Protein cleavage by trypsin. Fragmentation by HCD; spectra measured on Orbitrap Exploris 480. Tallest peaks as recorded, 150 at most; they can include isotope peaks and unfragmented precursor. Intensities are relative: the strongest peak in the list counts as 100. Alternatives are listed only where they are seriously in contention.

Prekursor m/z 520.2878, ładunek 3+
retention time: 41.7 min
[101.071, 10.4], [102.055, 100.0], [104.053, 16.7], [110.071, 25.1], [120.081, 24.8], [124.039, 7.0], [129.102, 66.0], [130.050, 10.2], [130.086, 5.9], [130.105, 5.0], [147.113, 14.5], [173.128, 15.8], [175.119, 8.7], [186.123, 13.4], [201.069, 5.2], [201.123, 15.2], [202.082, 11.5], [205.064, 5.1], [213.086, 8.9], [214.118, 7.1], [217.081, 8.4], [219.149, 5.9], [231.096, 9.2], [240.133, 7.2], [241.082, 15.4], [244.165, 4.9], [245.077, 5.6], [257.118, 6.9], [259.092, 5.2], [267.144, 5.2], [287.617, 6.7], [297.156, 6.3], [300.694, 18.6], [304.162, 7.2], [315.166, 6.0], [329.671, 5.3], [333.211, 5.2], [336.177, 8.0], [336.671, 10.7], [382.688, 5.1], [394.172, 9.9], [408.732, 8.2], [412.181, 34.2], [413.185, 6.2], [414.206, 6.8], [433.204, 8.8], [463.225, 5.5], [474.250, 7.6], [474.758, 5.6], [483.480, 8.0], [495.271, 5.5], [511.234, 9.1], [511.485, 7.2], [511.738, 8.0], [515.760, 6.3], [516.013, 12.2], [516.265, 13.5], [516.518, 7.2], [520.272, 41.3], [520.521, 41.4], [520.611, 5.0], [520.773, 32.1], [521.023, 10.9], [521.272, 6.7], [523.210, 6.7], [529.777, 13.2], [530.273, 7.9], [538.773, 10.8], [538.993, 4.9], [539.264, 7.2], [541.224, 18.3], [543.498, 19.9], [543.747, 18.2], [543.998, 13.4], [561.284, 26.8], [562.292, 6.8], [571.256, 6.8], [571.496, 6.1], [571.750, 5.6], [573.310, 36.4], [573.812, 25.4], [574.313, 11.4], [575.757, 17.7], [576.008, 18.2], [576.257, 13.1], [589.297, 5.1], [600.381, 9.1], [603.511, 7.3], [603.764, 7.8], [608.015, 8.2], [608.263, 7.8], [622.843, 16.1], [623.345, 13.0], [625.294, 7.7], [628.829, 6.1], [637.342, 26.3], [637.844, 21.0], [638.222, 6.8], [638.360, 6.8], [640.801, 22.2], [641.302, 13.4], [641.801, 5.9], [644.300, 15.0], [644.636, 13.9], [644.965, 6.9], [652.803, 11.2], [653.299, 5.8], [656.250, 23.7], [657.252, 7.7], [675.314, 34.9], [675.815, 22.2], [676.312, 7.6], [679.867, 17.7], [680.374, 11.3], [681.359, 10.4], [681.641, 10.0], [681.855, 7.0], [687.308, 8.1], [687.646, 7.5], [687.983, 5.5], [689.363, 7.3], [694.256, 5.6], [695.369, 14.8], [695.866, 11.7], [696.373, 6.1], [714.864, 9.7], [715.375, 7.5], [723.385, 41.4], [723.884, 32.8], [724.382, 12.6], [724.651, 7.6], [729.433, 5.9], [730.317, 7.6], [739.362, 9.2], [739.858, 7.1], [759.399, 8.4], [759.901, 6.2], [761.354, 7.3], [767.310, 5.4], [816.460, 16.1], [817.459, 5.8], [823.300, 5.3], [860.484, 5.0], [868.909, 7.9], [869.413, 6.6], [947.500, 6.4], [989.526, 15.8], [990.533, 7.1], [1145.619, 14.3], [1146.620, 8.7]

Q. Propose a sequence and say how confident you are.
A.
1) ISNVGVEQDKGVSVK 0.99

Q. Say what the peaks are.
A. Imm-Q at 101.071; Imm-E at 102.055; y1-H2O at 129.102; y1-NH3 at 130.086; y1-H2O M+1 at 130.105; y1 at 147.113; a2 at 173.128; b2 at 201.123; b3-H2O at 297.156; y6-NH3^2 at 300.694; b3 at 315.166; y3 at 333.211; y9^2 at 495.271; y11^2 at 573.310; y11^2 M+1 at 573.812; y11^2 M+2 at 574.313; y6-NH3 at 600.381; y12^2 at 622.843; y12^2 M+1 at 623.345; y13^2 at 679.867; y13^2 M+1 at 680.374; b7-H2O at 681.359; y14-NH3^2 at 714.864; y14^2 at 723.385; y14^2 M+1 at 723.884; y14^2 M+2 at 724.382; y8 at 860.484; y9 at 989.526; y9 M+1 at 990.533; y11 at 1145.619; y11 M+1 at 1146.620

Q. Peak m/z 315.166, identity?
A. The ion at m/z 315.166 is b3, corresponding to the first 3 residues (ISN), charge 1+.

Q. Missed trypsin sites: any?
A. Cleavage did not occur after K10; the total is 1.

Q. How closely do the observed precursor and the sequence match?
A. The calculated value is m/z 520.2860, and the resulting error is +3.4 ppm.